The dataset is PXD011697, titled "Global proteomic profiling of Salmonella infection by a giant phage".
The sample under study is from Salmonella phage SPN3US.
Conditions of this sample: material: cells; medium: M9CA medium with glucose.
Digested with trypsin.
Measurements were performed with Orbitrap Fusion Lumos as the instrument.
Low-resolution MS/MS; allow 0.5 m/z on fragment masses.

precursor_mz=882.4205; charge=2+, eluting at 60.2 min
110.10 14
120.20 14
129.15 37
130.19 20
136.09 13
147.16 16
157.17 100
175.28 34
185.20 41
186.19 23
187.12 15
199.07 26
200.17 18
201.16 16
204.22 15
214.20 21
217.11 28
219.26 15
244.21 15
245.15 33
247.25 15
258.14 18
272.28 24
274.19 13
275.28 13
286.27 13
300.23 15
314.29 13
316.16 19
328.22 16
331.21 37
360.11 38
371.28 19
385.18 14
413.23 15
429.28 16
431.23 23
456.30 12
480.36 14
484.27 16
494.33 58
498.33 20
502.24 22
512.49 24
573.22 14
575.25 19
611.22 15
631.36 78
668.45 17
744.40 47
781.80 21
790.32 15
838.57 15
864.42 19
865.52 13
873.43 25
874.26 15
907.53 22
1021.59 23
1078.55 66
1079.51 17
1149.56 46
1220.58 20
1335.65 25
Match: AIN(deam)EDAAGNYIHYGVR
P(correct): 0.98
Modified residues: deamidation on N3
Elemental formula: C77H114N22O26
Theoretical neutral mass: 1762.8275 Da
Error: -0.6 ppm
Peak identities: immonium H = 110.10 | immonium Y = 136.09 | a2 = 157.17 | y1 = 175.28 | b2 = 185.20 | a3 = 272.28 | y2 = 274.19 | b3 = 300.23 | y3-NH3 = 314.29 | y3 = 331.21 | b4 = 429.28 | y4 = 494.33 | y10(2+) = 575.25 | y5 = 631.36 | y12(2+) or b7-H2O = 668.45 | y6 = 744.40 | y14(2+) = 790.32 | precursor-H2O(2+) = 873.43 | y7 = 907.53 | y8 = 1021.59 | y9 = 1078.55 | y9+i = 1079.51 | y10 = 1149.56 | y11 = 1220.58 | y12 = 1335.65